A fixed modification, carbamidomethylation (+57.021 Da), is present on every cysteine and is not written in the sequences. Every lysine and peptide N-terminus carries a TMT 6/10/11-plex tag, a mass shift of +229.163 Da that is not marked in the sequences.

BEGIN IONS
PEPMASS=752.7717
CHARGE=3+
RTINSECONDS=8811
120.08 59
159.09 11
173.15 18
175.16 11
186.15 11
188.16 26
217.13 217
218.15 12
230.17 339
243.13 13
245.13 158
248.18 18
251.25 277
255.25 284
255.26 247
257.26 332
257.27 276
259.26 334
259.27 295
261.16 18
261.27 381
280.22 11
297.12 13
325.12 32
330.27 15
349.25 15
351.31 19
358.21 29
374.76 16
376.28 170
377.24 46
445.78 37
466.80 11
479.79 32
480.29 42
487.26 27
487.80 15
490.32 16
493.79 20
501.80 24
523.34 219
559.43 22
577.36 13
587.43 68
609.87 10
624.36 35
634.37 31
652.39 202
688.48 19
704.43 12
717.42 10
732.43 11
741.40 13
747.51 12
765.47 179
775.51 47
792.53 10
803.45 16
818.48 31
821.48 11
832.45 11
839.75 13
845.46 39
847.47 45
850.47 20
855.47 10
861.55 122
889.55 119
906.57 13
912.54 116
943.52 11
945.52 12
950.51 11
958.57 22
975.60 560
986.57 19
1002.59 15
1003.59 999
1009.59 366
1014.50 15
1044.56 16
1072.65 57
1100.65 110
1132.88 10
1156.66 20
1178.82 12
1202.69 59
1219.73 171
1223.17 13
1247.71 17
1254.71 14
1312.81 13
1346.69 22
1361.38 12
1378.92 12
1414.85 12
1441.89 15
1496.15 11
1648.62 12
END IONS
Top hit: KTSNNPFPFLEFK, probability 99%
Modified residues: only the fixed ones
Elemental formula: C99[13C]12H169N20[15N]3O26
Precursor error: +0.4 ppm
Matched intensity: 52%
Order taken from the database: none
Fragment ions: y(1) at 376.28, y(2) at 523.34, y(3) at 652.39, y(4) at 765.47, y(5) at 912.54, y(6) at 1009.59, y(7) at 1156.66, y(10)++ at 741.40, b(1) at 587.43, b(2) at 688.48, b(3) at 775.51, b(4) at 889.55, b(5) at 1003.59, b(6) at 1100.65, b(7) at 1247.71, b(7)++ at 624.36, y(3)-H2O at 634.37, b(5)-NH3 at 986.57, b(5)-NH3++ at 493.79, a(1) at 559.43, a(3) at 747.51, a(4) at 861.55, a(5) at 975.60, a(6) at 1072.65, a(7) at 1219.73, int PFL at 358.21, int PFLE at 487.26, imm(F) at 120.08, intact tag at 230.17

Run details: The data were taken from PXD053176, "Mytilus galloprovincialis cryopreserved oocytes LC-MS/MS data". The biological source of the sample is Mytilus galloprovincialis. The protein sample was treated with trypsin for digestion. Source instrument: LTQ Orbitrap Elite.